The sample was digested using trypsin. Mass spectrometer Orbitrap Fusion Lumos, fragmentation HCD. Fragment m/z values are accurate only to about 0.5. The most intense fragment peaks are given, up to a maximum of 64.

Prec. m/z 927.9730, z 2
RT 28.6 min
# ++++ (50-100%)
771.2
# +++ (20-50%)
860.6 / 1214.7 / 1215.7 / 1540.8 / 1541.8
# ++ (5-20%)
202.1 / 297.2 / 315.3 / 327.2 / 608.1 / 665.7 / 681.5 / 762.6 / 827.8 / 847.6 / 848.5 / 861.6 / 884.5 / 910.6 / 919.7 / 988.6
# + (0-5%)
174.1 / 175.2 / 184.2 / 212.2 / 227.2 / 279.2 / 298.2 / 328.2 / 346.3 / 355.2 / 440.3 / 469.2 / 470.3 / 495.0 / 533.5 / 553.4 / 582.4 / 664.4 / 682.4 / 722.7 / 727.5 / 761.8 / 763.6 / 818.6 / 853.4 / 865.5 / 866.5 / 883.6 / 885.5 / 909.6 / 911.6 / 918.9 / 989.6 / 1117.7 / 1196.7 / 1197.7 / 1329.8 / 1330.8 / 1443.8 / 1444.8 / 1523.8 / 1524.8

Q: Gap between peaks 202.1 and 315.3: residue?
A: Gap of 113.2 observed, consistent with residue mass 113.1 for leucine or isoleucine (L/I).

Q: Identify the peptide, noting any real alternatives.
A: NSIPNDPEKPMVTSGIR
Probability correct: 99%

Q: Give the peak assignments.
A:
a2	174.1
y1	175.2
b2-18	184.2
b2	202.1
b3-18	297.2
b3	315.3
y3-18	327.2
y9^2	495.0
y5	533.5
y11^2	608.1
y14^2	771.2
y15-18^2	818.6
y15^2	827.8
y8	860.6
y8 isotope	861.6
y9	988.6
y9 isotope	989.6
y10	1117.7
y11-18	1196.7
y11-17	1197.7
y11	1214.7
y11 isotope	1215.7
y12	1329.8
y12 isotope	1330.8
y13	1443.8
y13 isotope	1444.8
y14-17	1523.8
y14-17 isotope	1524.8
y14	1540.8
y14 isotope	1541.8

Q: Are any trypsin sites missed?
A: Zero.

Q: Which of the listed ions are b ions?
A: b2 and b3.

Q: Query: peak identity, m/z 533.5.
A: m/z 533.5 represents y5, namely the last 5 residues (TSGIR), charge 1+.

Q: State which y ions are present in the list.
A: y1, y5, y8, y9, y10, y11, y12, y13, y14 and y15.